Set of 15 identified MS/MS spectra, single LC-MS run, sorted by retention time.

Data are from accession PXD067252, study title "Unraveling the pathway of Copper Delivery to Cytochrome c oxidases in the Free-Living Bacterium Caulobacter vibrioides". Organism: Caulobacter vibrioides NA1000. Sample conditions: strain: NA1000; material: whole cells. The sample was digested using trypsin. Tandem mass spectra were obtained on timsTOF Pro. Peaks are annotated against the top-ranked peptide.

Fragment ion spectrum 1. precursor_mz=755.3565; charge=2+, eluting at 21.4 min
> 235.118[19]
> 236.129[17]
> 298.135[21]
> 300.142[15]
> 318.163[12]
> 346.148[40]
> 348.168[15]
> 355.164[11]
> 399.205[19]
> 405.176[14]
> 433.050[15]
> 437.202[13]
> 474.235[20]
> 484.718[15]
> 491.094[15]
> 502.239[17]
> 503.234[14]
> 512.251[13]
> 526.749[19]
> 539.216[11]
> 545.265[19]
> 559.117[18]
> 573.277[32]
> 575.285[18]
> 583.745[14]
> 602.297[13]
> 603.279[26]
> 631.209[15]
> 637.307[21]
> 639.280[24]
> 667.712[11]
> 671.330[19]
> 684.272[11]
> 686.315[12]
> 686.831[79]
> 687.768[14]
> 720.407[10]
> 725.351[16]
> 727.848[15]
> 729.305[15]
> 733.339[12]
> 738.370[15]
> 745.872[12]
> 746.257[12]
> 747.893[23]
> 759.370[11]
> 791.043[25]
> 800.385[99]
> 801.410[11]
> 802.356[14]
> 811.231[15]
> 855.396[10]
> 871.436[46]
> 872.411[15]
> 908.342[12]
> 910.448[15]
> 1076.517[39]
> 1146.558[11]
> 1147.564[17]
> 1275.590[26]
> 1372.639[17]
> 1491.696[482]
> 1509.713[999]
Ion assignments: 800.385: y8, 686.831: y14++, 871.436: y9, 346.148: b3-H2O, 1275.590: y13, 639.280: b6, 235.118: b2, 1372.639: y14, 503.234: b10++, 602.297: y6, 686.315: y7-NH3, 1146.558: y12
Top candidate: HPEAGFAPTPGSADR
Est. probability: 90%
Alternatives: none in contention
Molecular formula: C65H96N20O22
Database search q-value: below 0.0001
Species: Caulobacter vibrioides

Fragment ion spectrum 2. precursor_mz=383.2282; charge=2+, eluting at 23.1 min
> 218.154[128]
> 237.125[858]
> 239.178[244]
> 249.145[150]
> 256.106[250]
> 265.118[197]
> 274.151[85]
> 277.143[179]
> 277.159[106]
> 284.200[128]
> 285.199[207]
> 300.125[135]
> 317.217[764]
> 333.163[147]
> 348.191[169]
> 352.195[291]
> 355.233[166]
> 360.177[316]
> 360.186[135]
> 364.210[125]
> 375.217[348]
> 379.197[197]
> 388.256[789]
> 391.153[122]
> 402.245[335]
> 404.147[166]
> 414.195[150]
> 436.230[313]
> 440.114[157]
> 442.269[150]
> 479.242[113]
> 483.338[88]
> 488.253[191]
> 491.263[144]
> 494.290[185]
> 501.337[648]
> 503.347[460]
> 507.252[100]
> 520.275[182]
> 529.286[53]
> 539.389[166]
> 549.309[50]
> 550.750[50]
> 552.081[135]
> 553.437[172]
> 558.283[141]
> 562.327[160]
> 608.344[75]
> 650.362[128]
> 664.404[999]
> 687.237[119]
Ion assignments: 664.404: y6, 237.125: a2, 388.256: y4, 317.217: y3, 501.337: y5, 265.118: b2, 348.191: int YLA, 355.233: int LAVA, 360.186: b3-H2O, 218.154: y2
Top candidate: TYLAVAK
Est. probability: 99%
Alternatives: none in contention
Molecular formula: C36H60N8O10
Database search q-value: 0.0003
Species: Caulobacter vibrioides

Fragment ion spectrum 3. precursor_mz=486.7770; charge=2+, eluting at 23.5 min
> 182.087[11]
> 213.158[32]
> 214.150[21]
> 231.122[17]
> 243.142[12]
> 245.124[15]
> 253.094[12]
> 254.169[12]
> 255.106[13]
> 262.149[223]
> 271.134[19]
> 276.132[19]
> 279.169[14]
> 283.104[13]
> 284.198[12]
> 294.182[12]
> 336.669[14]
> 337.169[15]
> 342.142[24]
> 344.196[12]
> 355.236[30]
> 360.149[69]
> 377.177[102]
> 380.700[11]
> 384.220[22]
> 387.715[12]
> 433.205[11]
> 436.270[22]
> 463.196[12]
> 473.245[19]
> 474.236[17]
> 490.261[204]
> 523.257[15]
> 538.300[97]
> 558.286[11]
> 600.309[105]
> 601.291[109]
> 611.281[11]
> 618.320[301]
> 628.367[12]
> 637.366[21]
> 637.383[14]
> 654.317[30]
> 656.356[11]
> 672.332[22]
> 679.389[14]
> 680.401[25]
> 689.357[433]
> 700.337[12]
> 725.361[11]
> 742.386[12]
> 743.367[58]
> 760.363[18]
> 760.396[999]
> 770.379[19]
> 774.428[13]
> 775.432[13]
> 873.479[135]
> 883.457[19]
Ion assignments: 760.396: y7, 689.357: y6, 618.320: y5, 262.149: y2, 490.261: y4, 873.479: y8, 601.291: y5-NH3, 600.309: y5-H2O, 377.177: y3, 360.149: y3-NH3, 743.367: y7-NH3, 213.158: b2, 355.236: b4, 672.332: y6-NH3, 245.124: y2-NH3, 336.669: y6-NH3++, 284.198: b3, 742.386: y7-H2O, 380.700: y7++
Top candidate: VIAAQLDSR
Est. probability: 99%
Alternatives: none in contention
Molecular formula: C41H73N13O14
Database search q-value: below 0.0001
Species: Caulobacter vibrioides

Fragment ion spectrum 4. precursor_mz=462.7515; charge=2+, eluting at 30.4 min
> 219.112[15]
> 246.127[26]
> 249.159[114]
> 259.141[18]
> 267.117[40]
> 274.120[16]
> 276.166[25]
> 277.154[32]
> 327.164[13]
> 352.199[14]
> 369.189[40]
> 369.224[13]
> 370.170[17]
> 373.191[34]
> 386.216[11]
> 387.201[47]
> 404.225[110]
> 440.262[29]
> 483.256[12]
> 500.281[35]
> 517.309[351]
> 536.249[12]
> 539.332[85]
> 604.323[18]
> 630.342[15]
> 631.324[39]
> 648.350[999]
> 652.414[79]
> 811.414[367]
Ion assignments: 648.350: y5, 811.414: y6, 517.309: y4, 249.159: a2, 404.225: y3, 387.201: y3-NH3, 631.324: b5-H2O, 500.281: y4-NH3, 373.191: int MLQ, 277.154: b2, 276.166: y2, 259.141: b2-H2O, 630.342: y5-H2O, 386.216: y3-H2O
Top candidate: LYMLQTR
Est. probability: 99%
Alternatives: none in contention
Molecular formula: C41H69N11O11S
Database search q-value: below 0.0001
Species: Caulobacter vibrioides
Apparently also in the isolation window: C[+57.0215]LIVAPPR (2+), giving 274.120: b2, 369.224: y3, 440.262: y4, 539.332: y5, 652.414: y6

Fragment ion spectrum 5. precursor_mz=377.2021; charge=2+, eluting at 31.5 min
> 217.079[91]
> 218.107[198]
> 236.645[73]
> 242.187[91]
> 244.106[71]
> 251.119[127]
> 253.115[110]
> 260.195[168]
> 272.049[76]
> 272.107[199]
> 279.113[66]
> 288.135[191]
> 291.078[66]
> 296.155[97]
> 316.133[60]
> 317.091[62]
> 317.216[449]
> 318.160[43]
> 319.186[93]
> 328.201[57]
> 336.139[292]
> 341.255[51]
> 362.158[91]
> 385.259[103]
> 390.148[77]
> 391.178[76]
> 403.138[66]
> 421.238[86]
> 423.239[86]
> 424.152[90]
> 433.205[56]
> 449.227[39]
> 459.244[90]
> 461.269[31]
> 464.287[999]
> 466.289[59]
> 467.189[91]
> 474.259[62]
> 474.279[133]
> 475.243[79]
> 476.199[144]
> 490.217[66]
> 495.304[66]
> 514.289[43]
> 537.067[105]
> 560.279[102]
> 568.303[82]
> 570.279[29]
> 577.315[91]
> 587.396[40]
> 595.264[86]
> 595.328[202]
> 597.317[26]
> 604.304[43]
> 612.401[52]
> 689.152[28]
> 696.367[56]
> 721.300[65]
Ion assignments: 464.287: y4, 317.216: y3, 595.328: y5, 272.107: b3-H2O, 260.195: y2, 476.199: b5-H2O, 696.367: y6
Top candidate: GTMFGLK
Est. probability: 99%
Alternatives: none in contention
Molecular formula: C34H56N8O9S
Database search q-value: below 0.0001
Species: Caulobacter vibrioides

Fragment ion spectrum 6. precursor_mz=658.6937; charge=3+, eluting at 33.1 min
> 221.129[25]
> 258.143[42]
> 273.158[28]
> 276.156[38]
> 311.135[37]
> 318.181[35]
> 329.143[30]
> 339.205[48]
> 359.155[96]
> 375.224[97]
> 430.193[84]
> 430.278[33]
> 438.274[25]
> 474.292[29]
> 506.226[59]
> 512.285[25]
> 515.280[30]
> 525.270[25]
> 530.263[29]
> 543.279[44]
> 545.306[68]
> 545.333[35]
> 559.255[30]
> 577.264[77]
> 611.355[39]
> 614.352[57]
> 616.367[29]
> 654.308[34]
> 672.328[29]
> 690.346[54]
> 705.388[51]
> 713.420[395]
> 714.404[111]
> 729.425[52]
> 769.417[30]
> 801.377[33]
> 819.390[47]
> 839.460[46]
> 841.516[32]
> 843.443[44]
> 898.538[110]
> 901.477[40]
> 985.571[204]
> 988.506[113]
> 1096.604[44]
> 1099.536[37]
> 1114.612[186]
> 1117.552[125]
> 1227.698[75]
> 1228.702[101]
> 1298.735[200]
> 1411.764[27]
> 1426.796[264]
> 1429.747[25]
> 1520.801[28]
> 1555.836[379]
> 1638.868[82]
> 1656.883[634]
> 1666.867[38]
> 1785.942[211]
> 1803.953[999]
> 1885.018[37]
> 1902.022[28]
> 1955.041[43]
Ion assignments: 1803.953: y17, 1656.883: y16, 713.420: y7, 1555.836: y15, 1426.796: y14, 1785.942: y17-H2O, 985.571: y10, 1298.735: y13, 1114.612: y11, 898.538: y9, 1228.702: y12 13C, 375.224: y3, 359.155: int TEQ, 430.193: int TEQA, 1638.868: y16-H2O, 1227.698: y12, 506.226: int FTEQ, 614.352: y12++, 705.388: y14-NH3++, 339.205: int PAAV, 1096.604: y11-H2O, 258.143: y2-H2O, 276.156: y2, 1885.018: y18-H2O, 318.181: b3, 545.333: y5, 841.516: y8, 769.417: y15-H2O++, 616.367: y6, 474.292: y4, 530.263: b5-H2O, 273.158: int SGK, 1429.747: b14, 438.274: int PAAVV
Top candidate: AVFTEQALESGKPAAVVEK
Est. probability: 99%
Alternatives: none in contention
Molecular formula: C88H144N22O29
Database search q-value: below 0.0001
Species: Caulobacter vibrioides
Apparently also in the isolation window: VVESGDALDAIAR (2+), giving 430.278: y4, 545.306: y5, 729.425: y7, 901.477: y9, 988.506: y10, 1117.552: y11

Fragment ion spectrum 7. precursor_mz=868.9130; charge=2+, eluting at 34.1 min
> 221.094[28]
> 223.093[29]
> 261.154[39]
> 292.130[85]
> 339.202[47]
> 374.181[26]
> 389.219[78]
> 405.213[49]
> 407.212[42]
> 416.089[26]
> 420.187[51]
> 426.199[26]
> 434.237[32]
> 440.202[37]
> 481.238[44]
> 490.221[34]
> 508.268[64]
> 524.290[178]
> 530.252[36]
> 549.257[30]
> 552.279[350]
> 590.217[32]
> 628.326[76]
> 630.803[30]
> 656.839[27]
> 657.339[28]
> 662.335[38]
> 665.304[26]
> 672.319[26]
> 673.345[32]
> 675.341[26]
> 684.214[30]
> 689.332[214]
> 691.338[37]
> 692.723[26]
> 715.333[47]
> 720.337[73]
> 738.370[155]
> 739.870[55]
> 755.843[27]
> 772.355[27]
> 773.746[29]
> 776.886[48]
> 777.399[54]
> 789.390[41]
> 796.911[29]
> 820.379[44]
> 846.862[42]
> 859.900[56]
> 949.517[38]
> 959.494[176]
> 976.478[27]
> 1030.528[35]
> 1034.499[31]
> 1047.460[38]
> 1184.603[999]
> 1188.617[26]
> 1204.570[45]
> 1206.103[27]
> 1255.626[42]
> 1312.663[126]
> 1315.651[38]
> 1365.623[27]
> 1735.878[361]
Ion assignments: 859.900: parent-H2O++, 1204.570: y12, 820.379: y7, 1047.460: b11-NH3, 673.345: y6, 976.478: y9
Top candidate: GQIYAGNGGVM[+15.9949]PAWSGR
Est. probability: 90%
Alternatives: none in contention
Molecular formula: C75H113N23O23S
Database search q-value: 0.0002
Species: Caulobacter vibrioides

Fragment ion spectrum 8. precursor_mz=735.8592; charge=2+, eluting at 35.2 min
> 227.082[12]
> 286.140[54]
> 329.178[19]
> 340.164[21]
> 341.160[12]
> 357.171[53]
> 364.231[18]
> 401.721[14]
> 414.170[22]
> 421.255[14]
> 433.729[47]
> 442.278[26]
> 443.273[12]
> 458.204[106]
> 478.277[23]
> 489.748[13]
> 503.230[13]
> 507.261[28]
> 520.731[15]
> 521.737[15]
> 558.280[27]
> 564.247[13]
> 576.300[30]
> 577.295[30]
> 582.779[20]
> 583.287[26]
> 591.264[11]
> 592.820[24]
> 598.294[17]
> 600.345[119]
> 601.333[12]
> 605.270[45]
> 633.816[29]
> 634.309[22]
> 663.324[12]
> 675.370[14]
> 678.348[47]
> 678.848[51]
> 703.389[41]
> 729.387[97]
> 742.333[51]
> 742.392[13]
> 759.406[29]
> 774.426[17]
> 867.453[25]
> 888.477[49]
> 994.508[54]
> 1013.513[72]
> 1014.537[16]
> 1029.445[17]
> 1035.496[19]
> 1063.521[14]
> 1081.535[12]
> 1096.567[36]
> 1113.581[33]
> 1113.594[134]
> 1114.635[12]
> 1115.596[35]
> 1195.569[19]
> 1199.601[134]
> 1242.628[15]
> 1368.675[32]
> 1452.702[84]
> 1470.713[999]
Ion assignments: 1470.713: parent, 1199.601: y10, 600.345: y6, 458.204: b4, 729.387: y7, 1013.513: y9, 742.333: b6, 678.848: y12++ 13C, 678.348: y12++, 433.729: y8++, 605.270: b5, 507.261: y9++, 442.278: y4, 1029.445: b9
Top candidate: DGVWFHEGTPIGR
Est. probability: 99%
Alternatives: none in contention
Molecular formula: C67H95N19O19
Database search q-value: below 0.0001
Species: Caulobacter vibrioides

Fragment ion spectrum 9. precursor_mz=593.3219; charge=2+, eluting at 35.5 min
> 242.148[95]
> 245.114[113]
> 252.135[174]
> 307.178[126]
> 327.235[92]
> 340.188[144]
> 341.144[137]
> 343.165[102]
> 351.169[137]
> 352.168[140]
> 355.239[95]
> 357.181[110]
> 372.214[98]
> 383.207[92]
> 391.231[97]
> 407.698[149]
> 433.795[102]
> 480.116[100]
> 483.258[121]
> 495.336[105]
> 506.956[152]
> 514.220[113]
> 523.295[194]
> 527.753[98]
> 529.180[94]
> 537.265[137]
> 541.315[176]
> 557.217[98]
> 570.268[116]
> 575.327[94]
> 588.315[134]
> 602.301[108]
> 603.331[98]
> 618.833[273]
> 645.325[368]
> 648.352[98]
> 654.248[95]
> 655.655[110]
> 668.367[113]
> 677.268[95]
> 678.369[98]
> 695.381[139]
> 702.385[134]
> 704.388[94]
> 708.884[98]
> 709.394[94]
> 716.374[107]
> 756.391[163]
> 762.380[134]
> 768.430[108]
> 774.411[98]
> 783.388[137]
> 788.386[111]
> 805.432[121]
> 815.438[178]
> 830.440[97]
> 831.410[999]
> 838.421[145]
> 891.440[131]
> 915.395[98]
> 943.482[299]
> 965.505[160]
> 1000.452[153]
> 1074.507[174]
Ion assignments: 831.410: y7, 645.325: y6, 523.295: b5-H2O, 541.315: b5, 407.698: y7-NH3++, 588.315: y5, 242.148: b3, 355.239: b4
Top candidate: VAALWGEGNLR
Est. probability: 90%
Alternatives: none in contention
Molecular formula: C53H84N16O15
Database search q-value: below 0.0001
Species: Caulobacter vibrioides

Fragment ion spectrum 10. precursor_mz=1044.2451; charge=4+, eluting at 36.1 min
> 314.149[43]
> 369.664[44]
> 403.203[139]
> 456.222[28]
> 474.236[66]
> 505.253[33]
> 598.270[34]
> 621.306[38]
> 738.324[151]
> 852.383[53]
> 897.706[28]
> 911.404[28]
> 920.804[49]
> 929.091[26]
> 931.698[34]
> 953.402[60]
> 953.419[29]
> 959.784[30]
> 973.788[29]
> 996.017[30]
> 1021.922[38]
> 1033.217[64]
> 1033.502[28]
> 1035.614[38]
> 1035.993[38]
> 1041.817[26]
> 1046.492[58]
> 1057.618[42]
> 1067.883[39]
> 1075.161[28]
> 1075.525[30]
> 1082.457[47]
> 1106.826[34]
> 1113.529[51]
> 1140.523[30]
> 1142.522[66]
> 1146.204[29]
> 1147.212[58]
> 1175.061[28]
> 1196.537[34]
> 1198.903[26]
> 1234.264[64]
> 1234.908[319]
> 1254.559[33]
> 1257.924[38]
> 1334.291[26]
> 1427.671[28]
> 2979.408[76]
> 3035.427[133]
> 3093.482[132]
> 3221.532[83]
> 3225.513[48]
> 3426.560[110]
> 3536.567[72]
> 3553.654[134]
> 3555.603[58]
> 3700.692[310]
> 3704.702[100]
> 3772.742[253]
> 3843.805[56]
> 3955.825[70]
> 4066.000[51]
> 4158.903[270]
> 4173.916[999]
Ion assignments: 4173.916: parent, 3700.692: y34, 738.324: y6, 403.203: b4, 3553.654: y33, 3704.702: b36, 3221.532: b31, 2979.408: b29, 3536.567: y33-NH3, 3955.825: y37, 1142.522: y32+++, 474.236: b5, 852.383: y7, 1113.529: y31+++, 1082.457: y9, 369.664: y6++, 314.149: b3-H2O, 621.306: b6, 1257.924: y35+++, 598.270: y10++, 953.419: y8, 1146.204: b33+++, 456.222: b5-H2O, 1041.817: y29+++
Top candidate: MSLAAFQSNTGVGFREDTC[+57.0215]ARPTPGAGAQIETNPGNC[+57.0215]YK
Est. probability: 90%
Alternatives: none in contention
Molecular formula: C175H273N53O60S3
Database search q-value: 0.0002
Species: Caulobacter vibrioides

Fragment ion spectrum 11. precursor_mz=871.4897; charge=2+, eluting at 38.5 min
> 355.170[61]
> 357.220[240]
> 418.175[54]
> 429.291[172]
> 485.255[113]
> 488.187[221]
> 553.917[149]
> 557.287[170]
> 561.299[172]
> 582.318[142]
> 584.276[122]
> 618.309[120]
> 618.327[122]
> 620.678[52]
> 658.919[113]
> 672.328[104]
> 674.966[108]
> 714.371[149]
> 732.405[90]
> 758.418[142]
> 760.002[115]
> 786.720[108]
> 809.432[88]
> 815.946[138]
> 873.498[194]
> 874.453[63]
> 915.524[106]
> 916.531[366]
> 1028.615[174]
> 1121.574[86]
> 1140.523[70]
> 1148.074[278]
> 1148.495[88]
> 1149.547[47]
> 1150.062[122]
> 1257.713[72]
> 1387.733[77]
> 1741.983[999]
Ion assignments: 1741.983: parent, 1028.615: y9, 561.299: y4, 714.371: b7, 758.418: y14++, 618.327: y5, 485.255: b4, 915.524: y8, 809.432: b8-H2O, 1257.713: y12
Top candidate: LIEEASALALIGEKER
Est. probability: 90%
Alternatives: none in contention
Molecular formula: C76H132N20O26
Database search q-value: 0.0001
Species: Caulobacter vibrioides

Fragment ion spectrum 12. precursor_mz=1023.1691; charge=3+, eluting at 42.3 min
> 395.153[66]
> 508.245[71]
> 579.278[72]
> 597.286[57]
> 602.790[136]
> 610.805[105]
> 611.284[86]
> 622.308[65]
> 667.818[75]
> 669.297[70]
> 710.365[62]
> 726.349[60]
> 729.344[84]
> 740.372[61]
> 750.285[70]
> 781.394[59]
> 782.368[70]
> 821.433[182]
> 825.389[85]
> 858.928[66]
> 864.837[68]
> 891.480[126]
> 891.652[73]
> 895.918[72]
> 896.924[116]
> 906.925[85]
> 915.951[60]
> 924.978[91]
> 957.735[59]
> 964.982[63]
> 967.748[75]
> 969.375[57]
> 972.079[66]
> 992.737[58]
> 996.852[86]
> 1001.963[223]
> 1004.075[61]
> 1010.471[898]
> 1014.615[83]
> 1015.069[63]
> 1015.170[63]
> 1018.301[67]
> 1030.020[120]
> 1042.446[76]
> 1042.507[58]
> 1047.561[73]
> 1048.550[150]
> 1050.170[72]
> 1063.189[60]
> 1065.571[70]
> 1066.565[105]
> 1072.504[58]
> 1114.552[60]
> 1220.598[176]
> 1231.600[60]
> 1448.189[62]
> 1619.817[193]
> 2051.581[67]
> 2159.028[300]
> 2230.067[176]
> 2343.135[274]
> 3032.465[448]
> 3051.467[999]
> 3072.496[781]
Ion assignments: 1010.471: y9, 2159.028: y19, 2343.135: y21, 1001.963: y18++, 1220.598: y11, 2230.067: y20, 1048.550: b10-NH3, 610.805: y11++, 667.818: y12++, 1047.561: b10-H2O, 579.278: b6-H2O, 895.918: y16++, 508.245: b5-H2O, 669.297: int PDPMID, 1065.571: b10, 395.153: b4-H2O, 858.928: b16-NH3++, 915.951: b17-NH3++, 597.286: b6
Top candidate: EPEGLAQLARPDPMIDNPIGESFSQAER
Est. probability: 90%
Alternatives: none in contention
Molecular formula: C131H207N37O46S
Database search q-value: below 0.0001
Species: Caulobacter vibrioides

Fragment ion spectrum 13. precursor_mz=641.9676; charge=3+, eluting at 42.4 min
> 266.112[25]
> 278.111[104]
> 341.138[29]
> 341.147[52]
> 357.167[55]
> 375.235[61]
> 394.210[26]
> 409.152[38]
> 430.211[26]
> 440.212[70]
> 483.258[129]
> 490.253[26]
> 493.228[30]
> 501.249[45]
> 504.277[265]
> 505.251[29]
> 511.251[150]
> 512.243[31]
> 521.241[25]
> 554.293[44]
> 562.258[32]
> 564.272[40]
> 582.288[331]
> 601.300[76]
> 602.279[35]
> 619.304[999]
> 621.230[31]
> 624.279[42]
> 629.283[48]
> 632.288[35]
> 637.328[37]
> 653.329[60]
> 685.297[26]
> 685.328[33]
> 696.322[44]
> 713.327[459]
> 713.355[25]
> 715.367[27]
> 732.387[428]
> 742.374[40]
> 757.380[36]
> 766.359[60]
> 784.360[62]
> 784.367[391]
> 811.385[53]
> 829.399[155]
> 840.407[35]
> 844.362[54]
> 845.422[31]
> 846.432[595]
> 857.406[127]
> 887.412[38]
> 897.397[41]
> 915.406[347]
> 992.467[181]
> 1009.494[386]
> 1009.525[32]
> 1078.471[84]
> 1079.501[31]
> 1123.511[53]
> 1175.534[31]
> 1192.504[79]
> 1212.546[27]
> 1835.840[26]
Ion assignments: 619.304: y5, 846.432: y7, 713.327: b8, 732.387: y6, 784.367: b9, 1009.494: y8, 915.406: b10, 582.288: b7, 504.277: y4, 992.467: y8-NH3, 829.399: y7-NH3, 511.251: b6, 483.258: a6, 278.111: int YN, 1078.471: b11, 1192.504: b12, 440.212: int PDAGV, 375.235: y3, 766.359: b9-H2O, 1123.511: y9-NH3, 341.147: int PDAG, 554.293: a7, 897.397: b10-H2O, 564.272: b7-H2O, 409.152: int MYN, 887.412: a10, 602.279: y5-NH3, 562.258: y9-NH3++, 505.251: y8++, 715.367: y6-NH3, 1835.840: y17-NH3, 266.112: b3-H2O
Top candidate: APDAGVAMAMYNLDESIR
Est. probability: 99%
Alternatives: none in contention
Molecular formula: C81H130N22O28S2
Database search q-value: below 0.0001
Species: Caulobacter vibrioides

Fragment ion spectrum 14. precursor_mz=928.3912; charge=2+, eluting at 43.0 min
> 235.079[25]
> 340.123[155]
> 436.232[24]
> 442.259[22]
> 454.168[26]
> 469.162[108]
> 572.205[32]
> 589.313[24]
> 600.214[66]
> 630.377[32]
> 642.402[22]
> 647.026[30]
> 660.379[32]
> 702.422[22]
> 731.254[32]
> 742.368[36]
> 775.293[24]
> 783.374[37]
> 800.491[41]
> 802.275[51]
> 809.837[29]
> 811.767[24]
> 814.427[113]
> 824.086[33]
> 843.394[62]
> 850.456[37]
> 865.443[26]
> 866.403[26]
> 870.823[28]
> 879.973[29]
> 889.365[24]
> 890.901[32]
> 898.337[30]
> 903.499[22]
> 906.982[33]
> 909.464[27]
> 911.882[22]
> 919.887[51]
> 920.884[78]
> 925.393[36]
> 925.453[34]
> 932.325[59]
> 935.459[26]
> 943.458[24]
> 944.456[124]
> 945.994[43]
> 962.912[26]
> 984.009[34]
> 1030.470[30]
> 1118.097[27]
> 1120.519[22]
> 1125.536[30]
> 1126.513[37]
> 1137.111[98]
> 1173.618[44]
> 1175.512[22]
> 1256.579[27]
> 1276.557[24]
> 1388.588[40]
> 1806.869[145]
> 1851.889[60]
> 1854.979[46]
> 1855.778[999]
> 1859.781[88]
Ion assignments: 1855.778: parent, 340.123: b3, 469.162: b4, 600.214: b5, 802.275: b7, 919.887: parent-NH3++, 925.453: y7, 731.254: b6, 1125.536: y9, 1256.579: y10, 775.293: b13-NH3++
Top candidate: DSHEMMAEIFNNFDR
Est. probability: 90%
Alternatives: none in contention
Molecular formula: C78H114N22O27S2
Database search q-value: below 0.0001
Species: Caulobacter vibrioides

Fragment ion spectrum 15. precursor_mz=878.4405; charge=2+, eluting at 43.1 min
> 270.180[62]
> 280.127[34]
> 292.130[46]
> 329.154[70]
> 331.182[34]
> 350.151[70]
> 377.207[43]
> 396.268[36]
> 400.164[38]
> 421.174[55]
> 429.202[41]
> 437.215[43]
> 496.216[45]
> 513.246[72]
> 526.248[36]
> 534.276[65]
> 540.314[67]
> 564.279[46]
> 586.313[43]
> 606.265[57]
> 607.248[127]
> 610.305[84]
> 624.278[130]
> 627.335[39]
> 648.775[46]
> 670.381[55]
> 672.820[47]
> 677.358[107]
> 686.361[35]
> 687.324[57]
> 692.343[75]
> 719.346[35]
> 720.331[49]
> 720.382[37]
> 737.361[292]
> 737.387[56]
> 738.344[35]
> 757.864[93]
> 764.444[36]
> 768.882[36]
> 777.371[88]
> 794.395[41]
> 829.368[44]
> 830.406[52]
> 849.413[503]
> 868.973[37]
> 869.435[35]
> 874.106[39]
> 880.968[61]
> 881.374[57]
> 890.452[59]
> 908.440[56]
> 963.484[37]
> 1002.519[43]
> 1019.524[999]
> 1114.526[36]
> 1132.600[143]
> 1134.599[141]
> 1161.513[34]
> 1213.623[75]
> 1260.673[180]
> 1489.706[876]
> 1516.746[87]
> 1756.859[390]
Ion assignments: 1019.524: y9, 849.413: y7, 737.361: b6, 1260.673: y11, 1132.600: y10, 624.278: b5, 607.248: b5-NH3, 777.371: b7-NH3, 350.151: b3-H2O, 534.276: y4, 890.452: b8-NH3, 606.265: b5-H2O, 720.331: b6-NH3, 292.130: int YQ, 496.216: b4, 794.395: b7, 686.361: y12-NH3++, 719.346: b6-H2O, 869.435: parent-H2O++
Top candidate: GFYQQLGLSDIEVMR
Est. probability: 90%
Alternatives: none in contention
Molecular formula: C78H122N20O24S
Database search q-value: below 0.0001
Species: Caulobacter vibrioides